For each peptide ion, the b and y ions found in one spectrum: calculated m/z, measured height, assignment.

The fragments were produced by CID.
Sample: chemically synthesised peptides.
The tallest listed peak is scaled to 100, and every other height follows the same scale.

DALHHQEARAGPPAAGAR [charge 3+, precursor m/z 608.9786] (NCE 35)
picco 187.071: 1 b2,
picco 271.656: 1 y6^2,
picco 320.182: 6 y7^2,
picco 374.215: 1 y4,
picco 416.191: 1 b7^2,
picco 437.214: 16 b4,
picco 445.252: 2 y5,
picco 462.262: 4 y10^2,
picco 497.781: 93 y11^2,
picco 529.760: 10 b9^2,
picco 542.305: 98 y6,
picco 562.302: 20 y12^2,
picco 565.279: 8 b10^2,
picco 574.273: 12 b5,
picco 593.789: 14 b11^2,
picco 626.331: 50 y13^2,
picco 639.357: 8 y7,
picco 642.316: 3 b12^2,
picco 694.861: 100 y14^2,
picco 702.332: 5 b6,
picco 726.361: 2 b14^2,
picco 761.879: 2 b15^2,
picco 763.390: 51 y15^2,
picco 767.416: 6 y9,
picco 790.390: 5 b16^2,
picco 819.932: 6 y16^2,
picco 825.908: 6 b17^2,
picco 831.374: 20 b7,
picco 902.411: 1 b8,
picco 1186.571: 2 b11

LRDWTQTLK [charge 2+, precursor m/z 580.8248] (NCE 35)
picco 260.197: 15 y2,
picco 270.192: 9 b2,
picco 286.153: 1 b4^2,
picco 295.679: 1 y5^2,
picco 336.677: 2 b5^2,
picco 361.245: 17 y3,
picco 385.219: 31 b3,
picco 388.719: 2 y6^2,
picco 400.706: 3 b6^2,
picco 451.230: 15 b7^2,
picco 489.303: 10 y4,
picco 507.772: 4 b8^2,
picco 524.283: 7 y8^2,
picco 571.299: 100 b4,
picco 590.351: 7 y5,
picco 672.346: 15 b5,
picco 776.430: 24 y6,
picco 800.405: 28 b6,
picco 891.457: 23 y7,
picco 901.453: 49 b7,
picco 1014.537: 65 b8

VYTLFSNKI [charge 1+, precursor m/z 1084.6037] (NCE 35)
picco 364.187: 14 b3,
picco 374.240: 14 y3,
picco 461.272: 61 y4,
picco 477.271: 46 b4,
picco 608.340: 100 y5,
picco 624.339: 53 b5,
picco 711.371: 29 b6,
picco 721.424: 51 y6,
picco 822.472: 78 y7,
picco 825.414: 49 b7,
picco 953.509: 84 b8,
picco 985.535: 3 y8

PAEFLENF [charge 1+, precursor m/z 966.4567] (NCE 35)
picco 280.129: 2 y2,
picco 298.140: 10 b3,
picco 409.172: 5 y3,
picco 445.208: 34 b4,
picco 522.256: 8 y4,
picco 558.292: 36 b5,
picco 669.324: 24 y5,
picco 687.335: 100 b6,
picco 798.367: 6 y6,
picco 801.378: 55 b7,
picco 869.404: 1 y7

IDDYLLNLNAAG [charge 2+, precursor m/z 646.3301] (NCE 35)
picco 229.118: 1 b2,
picco 332.156: 7 y4,
picco 344.145: 3 b3,
picco 445.241: 20 y5,
picco 507.209: 13 b4,
picco 559.283: 92 y6,
picco 620.293: 46 b5,
picco 672.367: 34 y7,
picco 733.377: 100 b6,
picco 785.452: 14 y8,
picco 847.420: 25 b7,
picco 948.515: 2 y9,
picco 960.504: 14 b8,
picco 1074.547: 4 b9,
picco 1145.584: 14 b10

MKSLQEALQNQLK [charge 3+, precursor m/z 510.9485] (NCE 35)
picco 147.113: 2 y1,
picco 251.653: 2 y4^2,
picco 260.143: 14 b2,
picco 294.662: 3 b5^2,
picco 315.682: 10 y5^2,
picco 347.175: 2 b3,
picco 359.184: 5 b6^2,
picco 372.224: 27 y6^2,
picco 388.255: 8 y3,
picco 394.702: 35 b7^2,
picco 407.743: 9 y7^2,
picco 451.244: 42 b8^2,
picco 460.259: 8 b4,
picco 472.264: 13 y8^2,
picco 502.298: 95 y4,
picco 515.273: 1 b9^2,
picco 536.293: 4 y9^2,
picco 572.295: 8 b10^2,
picco 588.317: 11 b5,
picco 592.835: 4 y10^2,
picco 630.357: 100 y5,
picco 636.324: 13 b11^2,
picco 692.866: 45 b12^2,
picco 700.399: 22 y12^2,
picco 717.360: 9 b6,
picco 743.441: 39 y6,
picco 788.397: 27 b7,
picco 814.478: 6 y7,
picco 901.481: 7 b8,
picco 943.521: 3 y8

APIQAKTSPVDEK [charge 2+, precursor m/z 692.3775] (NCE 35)
picco 276.155: 38 y2,
picco 282.181: 4 b3,
picco 305.190: 2 b6^2,
picco 337.671: 2 y6^2,
picco 355.713: 1 b7^2,
picco 391.182: 13 y3,
picco 410.240: 19 b4,
picco 452.243: 4 y8^2,
picco 481.277: 29 b5,
picco 487.761: 3 y9^2,
picco 490.251: 4 y4,
picco 497.290: 3 b10^2,
picco 551.791: 27 y10^2,
picco 554.803: 15 b11^2,
picco 587.304: 35 y5,
picco 608.333: 46 y11^2,
picco 609.372: 35 b6,
picco 619.325: 29 b12^2,
picco 656.859: 42 y12^2,
picco 674.336: 100 y6,
picco 710.420: 7 b7,
picco 775.383: 54 y7,
picco 797.452: 22 b8,
picco 894.504: 1 b9,
picco 903.478: 43 y8,
picco 974.515: 54 y9,
picco 993.573: 13 b10,
picco 1102.574: 23 y10,
picco 1108.600: 99 b11,
picco 1215.658: 14 y11,
picco 1237.642: 20 b12

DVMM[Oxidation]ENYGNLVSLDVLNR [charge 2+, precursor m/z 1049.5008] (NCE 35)
picco 402.246: 9 y3,
picco 493.179: 1 b4,
picco 501.314: 11 y4,
picco 616.341: 30 y5,
picco 622.221: 3 b5,
picco 729.425: 12 y6,
picco 736.264: 3 b6,
picco 816.457: 100 y7,
picco 876.933: 5 y15^2,
picco 899.327: 13 b7,
picco 915.526: 24 y8,
picco 942.453: 12 y16^2,
picco 956.349: 2 b8,
picco 991.987: 1 y17^2,
picco 1028.610: 10 y9,
picco 1070.392: 2 b9,
picco 1142.653: 6 y10,
picco 1183.476: 14 b10,
picco 1199.674: 26 y11,
picco 1282.544: 29 b11,
picco 1362.738: 9 y12,
picco 1369.576: 3 b12,
picco 1476.781: 7 y13,
picco 1482.660: 7 b13,
picco 1597.687: 2 b14,
picco 1605.823: 3 y14,
picco 1696.756: 4 b15,
picco 1809.840: 3 b16,
picco 1923.883: 1 b17